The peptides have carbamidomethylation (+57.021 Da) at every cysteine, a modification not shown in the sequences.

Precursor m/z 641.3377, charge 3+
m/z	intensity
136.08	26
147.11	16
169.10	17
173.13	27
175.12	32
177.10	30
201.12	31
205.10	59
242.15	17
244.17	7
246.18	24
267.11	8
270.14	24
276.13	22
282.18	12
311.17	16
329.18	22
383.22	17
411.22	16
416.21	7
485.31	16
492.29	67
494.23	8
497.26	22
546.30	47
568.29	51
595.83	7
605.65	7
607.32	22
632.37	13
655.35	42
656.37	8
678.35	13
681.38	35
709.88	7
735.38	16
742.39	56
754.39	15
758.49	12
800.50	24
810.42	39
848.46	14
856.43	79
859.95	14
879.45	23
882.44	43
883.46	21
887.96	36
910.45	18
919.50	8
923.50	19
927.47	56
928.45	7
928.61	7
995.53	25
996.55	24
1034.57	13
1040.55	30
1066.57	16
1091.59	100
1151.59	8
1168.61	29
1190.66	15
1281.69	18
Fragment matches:
| m/z | ion |
|---|---|
| 856.43 | y7 |
| 492.29 | y4 |
| 205.10 | b2 |
| 927.47 | y8 |
| 742.39 | y6 |
| 882.44 | b8 |
| 655.35 | y5 |
| 887.96 | y16(2+) |
| 175.12 | y1 |
| 177.10 | a2 |
| 1040.55 | y9 |
| 1168.61 | y10 |
| 136.08 | imm(Y) |
| 995.53 | b9 |
| 879.45 | y16-NH3(2+) |
| 276.13 | b3 |
| 1281.69 | y11 |
| 910.45 | y8-NH3 |
| 242.15 | int. LQ |
| 1066.57 | b10 |
| 754.39 | b7 |
| 267.11 | int. EH |
| 1151.59 | y10-NH3 |
| 709.88 | y12(2+) |
Leading candidate: FGAVEHLQLANSYGLFR, near certain
Monoisotopic mass: 1920.9846 Da; Error: +3.5 ppm; Source protein: Lipase maturation factor 2 (LMF2, Q9BU23); Residues: 440-456; Observed mass: 1920.991 Da; Order not fixed by the main ion series: V4-E5, G14-F16

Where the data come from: This sample is of Homo sapiens origin. The peptide ions were fragmented by HCD.